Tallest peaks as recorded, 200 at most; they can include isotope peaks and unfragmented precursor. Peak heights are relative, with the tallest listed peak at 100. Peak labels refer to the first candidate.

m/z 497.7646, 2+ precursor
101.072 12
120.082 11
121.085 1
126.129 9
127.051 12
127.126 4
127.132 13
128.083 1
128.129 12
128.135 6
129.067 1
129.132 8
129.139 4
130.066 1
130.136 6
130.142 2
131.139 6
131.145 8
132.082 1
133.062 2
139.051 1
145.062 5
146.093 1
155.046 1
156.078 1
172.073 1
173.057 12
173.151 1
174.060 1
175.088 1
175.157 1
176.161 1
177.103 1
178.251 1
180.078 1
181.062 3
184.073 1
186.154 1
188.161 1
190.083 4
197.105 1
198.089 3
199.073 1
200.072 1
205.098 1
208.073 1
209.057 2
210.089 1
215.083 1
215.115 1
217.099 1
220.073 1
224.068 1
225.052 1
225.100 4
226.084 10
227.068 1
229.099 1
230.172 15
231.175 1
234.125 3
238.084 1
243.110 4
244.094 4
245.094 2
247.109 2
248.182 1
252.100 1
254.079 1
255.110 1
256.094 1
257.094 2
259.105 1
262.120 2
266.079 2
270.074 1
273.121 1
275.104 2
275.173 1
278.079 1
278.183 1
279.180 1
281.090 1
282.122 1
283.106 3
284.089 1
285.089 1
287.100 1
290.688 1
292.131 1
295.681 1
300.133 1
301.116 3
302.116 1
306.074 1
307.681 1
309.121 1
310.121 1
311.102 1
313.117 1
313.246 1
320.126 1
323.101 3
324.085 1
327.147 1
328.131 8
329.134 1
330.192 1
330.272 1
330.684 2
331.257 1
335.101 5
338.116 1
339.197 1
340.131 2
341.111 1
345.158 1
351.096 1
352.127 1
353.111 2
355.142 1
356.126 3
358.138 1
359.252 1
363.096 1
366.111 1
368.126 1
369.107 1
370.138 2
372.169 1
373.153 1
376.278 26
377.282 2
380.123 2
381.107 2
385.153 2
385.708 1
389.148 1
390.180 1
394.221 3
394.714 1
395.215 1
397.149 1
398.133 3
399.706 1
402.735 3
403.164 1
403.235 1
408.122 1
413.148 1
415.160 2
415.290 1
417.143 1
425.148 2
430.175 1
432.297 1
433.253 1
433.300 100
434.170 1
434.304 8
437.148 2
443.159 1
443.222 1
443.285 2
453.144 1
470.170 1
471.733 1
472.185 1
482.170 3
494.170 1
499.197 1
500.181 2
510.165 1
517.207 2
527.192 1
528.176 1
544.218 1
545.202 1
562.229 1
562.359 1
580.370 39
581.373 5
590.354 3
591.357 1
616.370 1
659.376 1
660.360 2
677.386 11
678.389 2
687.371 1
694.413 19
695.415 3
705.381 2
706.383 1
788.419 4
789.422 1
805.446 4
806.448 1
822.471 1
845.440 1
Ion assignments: Imm-Q (101.072), Imm-F (120.082), Imm-F isotope (121.085), tag reporter (126.129), tag reporter (127.126), tag reporter (127.132), tag reporter (128.129), tag reporter (128.135), tag reporter (129.132), tag reporter (129.139), tag reporter (130.136), tag reporter (130.142), tag reporter (131.139), tag reporter (131.145), a2 (145.062), b2-H2O (155.046), b2 (173.057), b2 isotope (174.060), internal FG-CO (177.103), internal FG (205.098), internal QN-CO (215.115), cleaved tag (230.172), cleaved tag isotope (231.175), internal NF-CO (234.125), internal QN (243.110), internal DQ (244.094), internal NF (262.120), a3 (273.121), b3-H2O (283.106), b3-NH3 (284.089), b3 (301.116), y4-NH3++ (339.197), internal DQN (358.138), y1-NH3 (359.252), y1 (376.278), y1 isotope (377.282), internal QNF (390.180), b4-H2O (397.149), b4-NH3 (398.133), b4 (415.160), y2-H2O (415.290), y2 (433.300), y2 isotope (434.304), b5-H2O (544.218), b5-NH3 (545.202), b5 (562.229), y3-H2O (562.359), y3 (580.370), y3 isotope (581.373), y4-NH3 (677.386), y4-NH3 isotope (678.389), y4 (694.413), y4 isotope (695.415), y5-NH3 (805.446), y5-NH3 isotope (806.448), y5 (822.471)
Call: GDQNFGK[+229.1629]
ID confidence: high
Other contenders: none close
Formula: C40[13C]4H68N11[15N]O14
Explained intensity: 68%
Bonds covered: 5 of 6
Species: Desulfitobacterium hafniense
Observed mass: 993.515 Da
Residues the ladder does not order: G1-D2

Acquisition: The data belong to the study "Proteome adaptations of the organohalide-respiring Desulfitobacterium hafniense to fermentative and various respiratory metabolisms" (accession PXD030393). This sample is of Desulfitobacterium hafniense DCB-2 origin. The sample: strain: DCB-2; material: cells; extract: OFF-Gel peptide fraction; fraction: 06. Digestion protease: trypsin. Fragmentation: HCD; instrument: Orbitrap Fusion Lumos.